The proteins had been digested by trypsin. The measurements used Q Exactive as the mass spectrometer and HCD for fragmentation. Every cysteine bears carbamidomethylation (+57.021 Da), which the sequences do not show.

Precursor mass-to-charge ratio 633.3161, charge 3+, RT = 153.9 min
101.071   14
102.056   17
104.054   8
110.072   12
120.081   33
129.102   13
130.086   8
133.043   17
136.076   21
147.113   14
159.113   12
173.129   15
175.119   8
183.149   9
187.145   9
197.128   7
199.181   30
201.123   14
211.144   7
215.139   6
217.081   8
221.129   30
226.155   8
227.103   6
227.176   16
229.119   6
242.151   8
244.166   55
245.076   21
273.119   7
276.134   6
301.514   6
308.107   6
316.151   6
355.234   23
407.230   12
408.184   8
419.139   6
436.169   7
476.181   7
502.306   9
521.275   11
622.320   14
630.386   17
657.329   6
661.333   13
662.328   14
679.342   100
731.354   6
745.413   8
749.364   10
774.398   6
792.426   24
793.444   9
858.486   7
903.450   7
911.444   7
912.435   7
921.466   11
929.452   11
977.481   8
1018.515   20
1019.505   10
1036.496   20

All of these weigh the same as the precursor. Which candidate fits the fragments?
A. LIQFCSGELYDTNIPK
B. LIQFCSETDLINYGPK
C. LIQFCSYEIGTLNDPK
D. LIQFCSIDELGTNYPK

D fits best.

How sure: very strong
Ion assignments: 679.342: y6; 244.166: y2; 120.081: imm F; 199.181: a2; 792.426: y7; 355.234: b3; 136.076: imm Y; 245.076: DE internal; 1036.496: y9; 102.056: imm E; 133.043: imm C(cam); 227.176: b2; 173.129: SI-CO internal; 622.320: y5; 101.071: imm Q; 201.123: SI internal; 147.113: y1; 662.328: b5; 129.102: y1-H2O; 661.333: y6-H2O; 407.230: y3; 921.466: y8; 521.275: y4; 749.364: b6; 502.306: b4; 977.481: b8; 226.155: y2-H2O; 217.081: DE-CO internal; 242.151: IQ internal; 130.086: y1-NH3; 273.119: GTN internal; 476.181: CSID internal; 276.134: QF internal; 308.107: FC internal; 316.151: SID internal; 229.119: ID internal; 731.354: b6-H2O